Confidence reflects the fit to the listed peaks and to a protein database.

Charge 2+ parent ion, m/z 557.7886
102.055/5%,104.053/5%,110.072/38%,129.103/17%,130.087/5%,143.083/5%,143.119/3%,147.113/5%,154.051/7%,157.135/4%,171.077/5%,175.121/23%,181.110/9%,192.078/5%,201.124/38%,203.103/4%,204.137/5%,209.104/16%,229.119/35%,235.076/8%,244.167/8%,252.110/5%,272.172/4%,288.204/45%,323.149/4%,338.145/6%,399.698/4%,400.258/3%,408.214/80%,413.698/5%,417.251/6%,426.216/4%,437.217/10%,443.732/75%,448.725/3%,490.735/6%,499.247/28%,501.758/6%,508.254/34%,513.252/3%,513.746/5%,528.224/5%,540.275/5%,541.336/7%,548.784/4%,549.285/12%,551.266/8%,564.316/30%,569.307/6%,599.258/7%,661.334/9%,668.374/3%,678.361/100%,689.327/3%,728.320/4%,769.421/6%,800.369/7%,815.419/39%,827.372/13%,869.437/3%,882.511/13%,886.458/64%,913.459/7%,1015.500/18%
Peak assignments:
175.12  y1 +R
288.20  y2 +I
417.25  y3 +E
564.32  y4 +F
678.36  y5 +N
815.42  y6 +H
408.21  y6²⁺
886.46  y7 +A
443.73  y7²⁺
1015.50  y8 +E
508.25  y8²⁺
229.12  b2 +VE
437.22  b4 +AH
551.27  b5 +N
827.37  b7 +FE
661.33  y5-NH3
399.70  y6-NH3²⁺
869.44  y7-NH3
499.25  y8-H2O²⁺
201.12  a2
548.78  parent-H2O²⁺
181.11  internal AH-CO
209.10  internal AH
252.11  internal HN
323.15  internal AHN
338.15  internal EAH
528.22  internal HNFE
102.06  immonium E
110.07  immonium H
Proposed peptides:
1. VEAHNFEIR: 99%
Chemical formula: C49H75N15O15
Precursor mass error: +5.3 ppm
Share of listed intensity explained: 79%
Measured neutral mass: 1113.563 Da
Order not fixed by the main ion series: none

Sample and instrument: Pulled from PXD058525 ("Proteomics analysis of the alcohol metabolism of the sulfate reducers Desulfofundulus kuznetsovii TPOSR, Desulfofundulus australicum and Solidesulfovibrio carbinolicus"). Sample conditions: material: cells; genotype: wild type; treatment: electron donor: methanol; dose: 20 mM; medium: sulfate basal medium with cobalt and vitamin B12; time: mid-exponential phase. Protease used: trypsin. Mass spectrometer Orbitrap Exploris 480, fragmentation HCD.